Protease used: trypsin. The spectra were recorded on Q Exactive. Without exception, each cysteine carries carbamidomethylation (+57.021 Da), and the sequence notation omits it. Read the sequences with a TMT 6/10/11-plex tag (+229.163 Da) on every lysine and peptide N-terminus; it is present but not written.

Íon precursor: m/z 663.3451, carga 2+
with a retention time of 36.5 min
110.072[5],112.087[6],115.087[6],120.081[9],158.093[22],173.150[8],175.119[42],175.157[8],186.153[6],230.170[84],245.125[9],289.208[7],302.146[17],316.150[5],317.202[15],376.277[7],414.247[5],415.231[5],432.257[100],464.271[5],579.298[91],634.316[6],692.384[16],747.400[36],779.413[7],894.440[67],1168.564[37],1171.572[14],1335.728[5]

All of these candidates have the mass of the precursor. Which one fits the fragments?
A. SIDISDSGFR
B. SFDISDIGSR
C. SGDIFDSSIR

(B)

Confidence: 99%
Ion assignments:
- y4, 432.257
- b3, 579.298
- intact tag, 230.170
- b6, 894.440
- y1, 175.119
- y7, 747.400
- y1-NH3, 158.093
- y3-NH3, 302.146
- b4, 692.384
- b1, 317.202
- immonium F, 120.081
- y2-NH3, 245.125
- a1, 289.208
- b5, 779.413
- immonium R-NH3, 112.087
- y6, 634.316
- internal DIS, 316.150
- y4-H2O, 414.247
- b2, 464.271
- y4-NH3, 415.231